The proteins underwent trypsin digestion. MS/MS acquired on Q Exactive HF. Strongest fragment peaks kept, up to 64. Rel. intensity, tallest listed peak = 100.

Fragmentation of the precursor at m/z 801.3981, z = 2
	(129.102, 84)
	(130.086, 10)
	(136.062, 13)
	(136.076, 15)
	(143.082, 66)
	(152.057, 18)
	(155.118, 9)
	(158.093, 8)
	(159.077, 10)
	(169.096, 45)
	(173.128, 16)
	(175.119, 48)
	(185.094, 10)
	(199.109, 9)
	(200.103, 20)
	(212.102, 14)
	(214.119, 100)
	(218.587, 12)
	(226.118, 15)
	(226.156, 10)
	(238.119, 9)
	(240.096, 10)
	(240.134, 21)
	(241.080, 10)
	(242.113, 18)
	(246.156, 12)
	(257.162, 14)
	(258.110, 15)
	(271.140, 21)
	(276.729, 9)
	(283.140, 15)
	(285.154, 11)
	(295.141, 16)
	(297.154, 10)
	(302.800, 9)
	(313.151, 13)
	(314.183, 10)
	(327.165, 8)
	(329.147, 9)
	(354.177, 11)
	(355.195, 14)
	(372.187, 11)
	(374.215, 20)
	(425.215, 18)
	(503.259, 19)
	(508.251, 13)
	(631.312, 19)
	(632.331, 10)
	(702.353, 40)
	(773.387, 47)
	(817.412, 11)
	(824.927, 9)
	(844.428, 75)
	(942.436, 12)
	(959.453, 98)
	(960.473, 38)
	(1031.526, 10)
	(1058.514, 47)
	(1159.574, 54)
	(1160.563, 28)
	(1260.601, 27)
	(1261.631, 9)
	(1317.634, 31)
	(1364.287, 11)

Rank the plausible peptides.
1) AAAAGTTVDAAAQEQAR (0.99)

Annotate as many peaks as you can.
  175.119 y1
  246.156 y2
  374.215 y3
  503.259 y4
  631.312 y5
  702.353 y6
  773.387 y7
  844.428 y8
  959.453 y9
  1058.514 y10
  1159.574 y11
  1260.601 y12
  1317.634 y13
  143.082 b2
  214.119 b3
  285.154 b4
  158.093 y1-NH3
  942.436 y9-NH3
  425.215 b6-H2O
  257.162 a4
  159.077 internal GT
  200.103 internal AQ
  240.096 internal QE-H2O
  258.110 internal QE
  271.140 internal AAQ
  329.147 internal AQE